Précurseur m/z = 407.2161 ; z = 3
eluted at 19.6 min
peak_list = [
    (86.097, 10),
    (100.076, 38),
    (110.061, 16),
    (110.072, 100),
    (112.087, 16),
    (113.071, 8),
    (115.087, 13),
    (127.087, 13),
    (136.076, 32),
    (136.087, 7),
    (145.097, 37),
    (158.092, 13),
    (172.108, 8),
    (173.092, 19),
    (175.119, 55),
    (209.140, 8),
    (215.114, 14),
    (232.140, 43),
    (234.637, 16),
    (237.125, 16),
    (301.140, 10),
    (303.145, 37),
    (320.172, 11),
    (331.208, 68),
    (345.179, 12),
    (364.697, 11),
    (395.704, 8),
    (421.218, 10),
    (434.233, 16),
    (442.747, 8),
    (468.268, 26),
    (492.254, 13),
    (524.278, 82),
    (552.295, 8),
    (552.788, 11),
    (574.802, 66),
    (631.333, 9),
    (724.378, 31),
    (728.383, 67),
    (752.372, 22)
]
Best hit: ATYRPYHVGR
Certainty: 0.99
Next best: none
Formula: C55H82N18O14; Theoretical neutral mass: 1218.6258 Da; Mass error: +0.6 ppm; Matched intensity: 78%; Backbone bonds with an ion: 9 of 9; Precursor neutral mass: 1218.626 Da; Residues the ladder does not order: none
Fragment assignments: 175.119 [y1 +R] | 232.140 [y2 +G] | 331.208 [y3 +V] | 468.268 [y4 +H] | 234.637 [y4²⁺] | 631.333 [y5 +Y] | 728.383 [y6 +P] | 364.697 [y6²⁺] | 442.747 [y7²⁺ +R] | 524.278 [y8²⁺ +Y] | 574.802 [y9²⁺ +T] | 173.092 [b2 +AT] | 492.254 [b4 +YR] | 752.372 [b6 +PY] | 158.092 [y1-NH3] | 215.114 [y2-NH3] | 434.233 [y7-NH3²⁺] | 145.097 [a2] | 724.378 [a6] | 320.172 [internal-YR] | 421.218 [internal-TYR] | 110.072 [Imm-H] | 112.087 [Imm-R-NH3] | 136.076 [Imm-Y]

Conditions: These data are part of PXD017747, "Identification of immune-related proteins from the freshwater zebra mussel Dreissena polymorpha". The sample comes from Dreissena polymorpha. Enzyme used for proteolysis: trypsin. Recorded on Q Exactive HF.